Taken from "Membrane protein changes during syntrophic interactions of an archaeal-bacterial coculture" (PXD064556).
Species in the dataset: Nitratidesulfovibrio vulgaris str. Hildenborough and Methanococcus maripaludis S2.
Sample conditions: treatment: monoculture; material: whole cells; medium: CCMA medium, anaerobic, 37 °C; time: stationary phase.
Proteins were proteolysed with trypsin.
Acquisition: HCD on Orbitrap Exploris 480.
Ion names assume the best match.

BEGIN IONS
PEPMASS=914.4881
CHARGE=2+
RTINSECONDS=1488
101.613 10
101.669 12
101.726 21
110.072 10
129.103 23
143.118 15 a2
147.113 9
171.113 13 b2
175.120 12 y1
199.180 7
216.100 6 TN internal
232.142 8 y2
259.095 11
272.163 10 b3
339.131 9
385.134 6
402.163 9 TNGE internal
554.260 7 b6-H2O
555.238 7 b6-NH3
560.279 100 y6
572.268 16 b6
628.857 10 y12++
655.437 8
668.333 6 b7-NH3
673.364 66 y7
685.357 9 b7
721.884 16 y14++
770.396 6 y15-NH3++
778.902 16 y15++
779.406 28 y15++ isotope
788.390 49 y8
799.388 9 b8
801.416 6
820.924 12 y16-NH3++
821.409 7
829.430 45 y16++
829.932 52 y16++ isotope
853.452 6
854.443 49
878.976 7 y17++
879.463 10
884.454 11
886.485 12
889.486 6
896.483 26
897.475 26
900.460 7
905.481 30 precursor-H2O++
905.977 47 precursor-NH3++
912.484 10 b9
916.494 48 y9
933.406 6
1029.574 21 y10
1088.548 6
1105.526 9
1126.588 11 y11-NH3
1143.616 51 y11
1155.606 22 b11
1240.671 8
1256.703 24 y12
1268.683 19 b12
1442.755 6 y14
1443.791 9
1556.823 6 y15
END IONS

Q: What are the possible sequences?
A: AVTNGEINLKDLPGSSGR (99%)

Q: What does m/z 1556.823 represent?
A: m/z 1556.823: y15, the last 15 residues (NGEINLKDLPGSSGR), charge 1+.

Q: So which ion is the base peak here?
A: The identity of the m/z 560.279 peak is y6: the last 6 residues (PGSSGR), charge 1+.